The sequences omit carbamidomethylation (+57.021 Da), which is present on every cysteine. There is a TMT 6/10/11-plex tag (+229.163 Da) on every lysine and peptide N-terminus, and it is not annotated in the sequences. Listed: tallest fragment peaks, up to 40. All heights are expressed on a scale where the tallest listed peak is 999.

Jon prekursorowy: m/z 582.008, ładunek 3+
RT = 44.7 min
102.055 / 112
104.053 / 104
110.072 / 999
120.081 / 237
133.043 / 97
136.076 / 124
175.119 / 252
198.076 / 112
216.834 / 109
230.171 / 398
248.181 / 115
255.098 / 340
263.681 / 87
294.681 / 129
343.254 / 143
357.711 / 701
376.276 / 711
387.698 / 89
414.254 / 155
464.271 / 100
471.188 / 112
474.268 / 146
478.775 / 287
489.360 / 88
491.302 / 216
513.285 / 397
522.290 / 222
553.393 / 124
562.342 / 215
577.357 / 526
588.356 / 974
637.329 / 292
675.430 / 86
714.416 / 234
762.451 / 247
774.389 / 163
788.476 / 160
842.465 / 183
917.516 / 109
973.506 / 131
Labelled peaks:
* 376.276 = y1 +K
* 491.302 = y2 +D
* 588.356 = y3 +P
* 294.681 = y3^2
* 788.476 = y5 +SL
* 917.516 = y6 +E
* 464.271 = b2 +SF
* 577.357 = b3 +L
* 714.416 = b4 +H
* 357.711 = b4^2
* 414.254 = b5^2 +L
* 478.775 = b6^2 +E
* 522.290 = b7^2 +S
* 513.285 = b7-18^2
* 102.055 = E immonium
* 110.072 = H immonium
* 120.081 = F immonium
* 230.171 = whole tag
Ranking:
1. SFLHLESLPDK [99%]
Mods: only the fixed ones
Elemental formula: C75[13C]8H132N16[15N]2O22
Calculated mass: 1742.9973 Da
Bond coverage: 9 of 10
Observed mass: 1743.002 Da
Order not shown by the fragments: S1-F2
Apparently also in the isolation window: LPLCEMHYALDR (3+), giving y1 175.119, y4 474.268, b3 553.393, y5 637.329, y6 774.389, b5 842.465, b6 973.506

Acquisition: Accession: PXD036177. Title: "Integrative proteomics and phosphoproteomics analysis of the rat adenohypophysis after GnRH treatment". This sample is of Rattus norvegicus origin. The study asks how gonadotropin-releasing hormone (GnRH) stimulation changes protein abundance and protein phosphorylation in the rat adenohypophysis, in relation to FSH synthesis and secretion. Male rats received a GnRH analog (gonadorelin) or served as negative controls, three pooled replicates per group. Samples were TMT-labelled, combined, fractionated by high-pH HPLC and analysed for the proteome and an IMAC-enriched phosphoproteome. Recorded for this sample: material: adenohypophysis; multiplexed conditions: negative control and GnRH (gonadorelin) treated. Peptides were produced with trypsin as the protease. The measurements used Q Exactive HF as the mass spectrometer and HCD for fragmentation.